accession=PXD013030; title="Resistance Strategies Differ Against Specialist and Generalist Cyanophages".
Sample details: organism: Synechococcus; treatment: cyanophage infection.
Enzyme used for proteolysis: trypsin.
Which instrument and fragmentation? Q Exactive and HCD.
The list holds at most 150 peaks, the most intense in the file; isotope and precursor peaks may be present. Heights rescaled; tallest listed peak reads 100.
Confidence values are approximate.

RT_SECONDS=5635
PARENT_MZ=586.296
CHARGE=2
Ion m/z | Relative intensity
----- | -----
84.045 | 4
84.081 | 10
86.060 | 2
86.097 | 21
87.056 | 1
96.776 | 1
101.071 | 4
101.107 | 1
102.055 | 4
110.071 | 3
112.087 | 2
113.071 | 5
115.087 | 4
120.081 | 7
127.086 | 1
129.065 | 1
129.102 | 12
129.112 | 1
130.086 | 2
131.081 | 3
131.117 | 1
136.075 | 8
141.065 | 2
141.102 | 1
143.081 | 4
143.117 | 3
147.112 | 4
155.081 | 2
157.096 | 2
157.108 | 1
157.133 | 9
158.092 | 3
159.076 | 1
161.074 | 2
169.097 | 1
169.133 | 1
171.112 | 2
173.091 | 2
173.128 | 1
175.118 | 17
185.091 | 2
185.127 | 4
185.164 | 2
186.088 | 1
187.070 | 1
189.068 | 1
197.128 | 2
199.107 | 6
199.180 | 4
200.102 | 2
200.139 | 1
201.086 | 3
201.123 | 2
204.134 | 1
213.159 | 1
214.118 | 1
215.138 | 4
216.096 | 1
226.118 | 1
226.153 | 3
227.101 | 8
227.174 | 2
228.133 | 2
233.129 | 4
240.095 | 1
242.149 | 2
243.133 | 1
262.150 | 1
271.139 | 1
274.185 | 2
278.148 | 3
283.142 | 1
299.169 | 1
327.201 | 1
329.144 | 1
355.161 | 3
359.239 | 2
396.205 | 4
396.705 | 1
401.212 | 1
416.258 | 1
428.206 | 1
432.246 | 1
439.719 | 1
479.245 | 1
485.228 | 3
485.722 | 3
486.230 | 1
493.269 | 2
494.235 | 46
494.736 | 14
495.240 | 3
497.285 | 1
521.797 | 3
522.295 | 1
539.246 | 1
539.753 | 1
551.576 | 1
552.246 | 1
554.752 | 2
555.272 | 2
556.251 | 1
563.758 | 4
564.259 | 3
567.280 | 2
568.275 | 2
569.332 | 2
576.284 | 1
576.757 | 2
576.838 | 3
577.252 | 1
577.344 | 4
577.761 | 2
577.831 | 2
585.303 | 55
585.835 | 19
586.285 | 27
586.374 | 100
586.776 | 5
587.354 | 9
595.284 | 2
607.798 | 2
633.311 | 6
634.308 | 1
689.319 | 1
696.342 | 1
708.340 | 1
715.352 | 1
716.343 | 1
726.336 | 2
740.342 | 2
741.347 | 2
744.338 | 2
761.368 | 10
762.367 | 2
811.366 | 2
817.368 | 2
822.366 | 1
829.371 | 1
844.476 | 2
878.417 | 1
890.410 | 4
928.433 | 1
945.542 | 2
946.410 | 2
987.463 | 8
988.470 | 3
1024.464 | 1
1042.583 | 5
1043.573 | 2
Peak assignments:
- 175.118: y(1)+
- 359.239: y(3)+
- 416.258: y(4)+
- 576.284: y(5)+
- 633.311: y(6)+
- 761.368: y(7)+
- 890.410: y(8)+
- 987.463: y(9)+
- 494.235: y(9)++
- 185.127: b(2)+
- 157.108: y(1)-H2O+
- 158.092: y(1)-NH3+
- 744.338: y(7)-NH3+
- 485.228: y(9)-H2O++
- 485.722: y(9)-NH3++
- 157.133: a(2)+
- 242.149: GAL internal
- 355.161: PEQ internal
- 84.045: immonium E-H2O
- 86.097: immonium L/I
- 101.071: immonium Q
- 102.055: immonium E
- 112.087: immonium R-NH3
- 129.112: immonium R
- 494.736: y(9)++ 13C
- 495.240: y(9)++ 13C2
- 762.367: y(7)+ 13C
- 988.470: y(9)+ 13C
Matches: {"ALPEQGC[Carbamidomethyl]GALR": "99%"}
Formula: C48H82N16O16S; Bonds covered: 8 of 10; Measured neutral mass: 1170.577 Da; Order taken from the database: A1-L2, A9-L10